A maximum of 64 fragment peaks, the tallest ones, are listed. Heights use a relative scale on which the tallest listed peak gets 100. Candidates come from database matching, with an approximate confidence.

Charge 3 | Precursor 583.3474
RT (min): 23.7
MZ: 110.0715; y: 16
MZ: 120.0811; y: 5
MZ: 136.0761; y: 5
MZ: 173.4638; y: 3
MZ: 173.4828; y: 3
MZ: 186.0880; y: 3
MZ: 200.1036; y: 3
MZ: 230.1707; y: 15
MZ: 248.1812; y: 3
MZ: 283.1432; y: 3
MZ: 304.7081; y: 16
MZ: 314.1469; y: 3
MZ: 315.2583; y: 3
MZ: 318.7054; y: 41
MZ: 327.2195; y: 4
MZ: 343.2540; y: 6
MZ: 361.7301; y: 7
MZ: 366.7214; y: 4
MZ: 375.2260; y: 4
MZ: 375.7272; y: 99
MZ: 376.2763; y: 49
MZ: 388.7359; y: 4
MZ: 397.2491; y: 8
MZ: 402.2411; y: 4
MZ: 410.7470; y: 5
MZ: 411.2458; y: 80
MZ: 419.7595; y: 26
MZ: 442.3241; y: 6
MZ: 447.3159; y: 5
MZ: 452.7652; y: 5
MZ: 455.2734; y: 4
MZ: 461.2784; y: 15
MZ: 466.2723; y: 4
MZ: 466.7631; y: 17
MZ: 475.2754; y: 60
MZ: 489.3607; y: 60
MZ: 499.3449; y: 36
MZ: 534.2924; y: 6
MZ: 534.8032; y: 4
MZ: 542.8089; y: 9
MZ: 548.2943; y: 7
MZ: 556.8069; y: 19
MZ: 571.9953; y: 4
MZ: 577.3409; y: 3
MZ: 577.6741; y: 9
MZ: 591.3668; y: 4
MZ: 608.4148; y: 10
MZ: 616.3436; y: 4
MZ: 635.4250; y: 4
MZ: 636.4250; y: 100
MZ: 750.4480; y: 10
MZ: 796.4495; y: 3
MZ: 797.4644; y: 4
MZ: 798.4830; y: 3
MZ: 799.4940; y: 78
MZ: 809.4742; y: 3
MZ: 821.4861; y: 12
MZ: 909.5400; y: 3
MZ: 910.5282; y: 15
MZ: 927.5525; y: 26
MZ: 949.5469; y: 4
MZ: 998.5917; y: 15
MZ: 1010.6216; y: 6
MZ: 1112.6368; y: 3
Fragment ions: 110.0715 [imm H], 120.0811 [imm F], 136.0761 [imm Y], 186.0880 [int(NA)], 200.1036 [int(AQ)], 230.1707 [tag ion], 314.1469 [int(NAQ)], 315.2583 [a1], 318.7054 [b4^2+], 343.2540 [b1], 366.7214 [b5-H2O^2+], 375.7272 [b5^2+], 376.2763 [y1], 402.2411 [b6-H2O^2+], 411.2458 [b6^2+], 442.3241 [b2], 466.2723 [b7-H2O^2+], 466.7631 [b7-NH3^2+], 475.2754 [b7^2+], 489.3607 [y2], 499.3449 [b3], 548.2943 [b8-NH3^2+], 556.8069 [b8^2+], 577.3409 [p-H2O^3+], 577.6741 [p-NH3^3+], 636.4250 [y3], 750.4480 [b5], 799.4940 [y4], 821.4861 [b6], 910.5282 [y5-NH3], 927.5525 [y5], 949.5469 [b7], 998.5917 [y6], 1112.6368 [y7]
Peptide call: [+229.1629]-IVGHNAQYFLK[+229.1629]
Posterior probability: 99%
Elemental formula: C77[13C]8H132N18[15N]2O19 | Intensity explained: 82% | Backbone bonds with an ion: 10 of 10 | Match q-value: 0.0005 | Source protein: rRNA 2'-O-methyltransferase fibrillarin (CHLRE_02g077300v5, A8IA86) | Neutral mass: 1747.020 Da | Order not shown by the fragments: none

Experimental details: Biological source: Chlamydomonas reinhardtii. The sample: material: extracellular vesicles from culture medium. Protease: trypsin. Instrument: Orbitrap Fusion (fragmentation by HCD).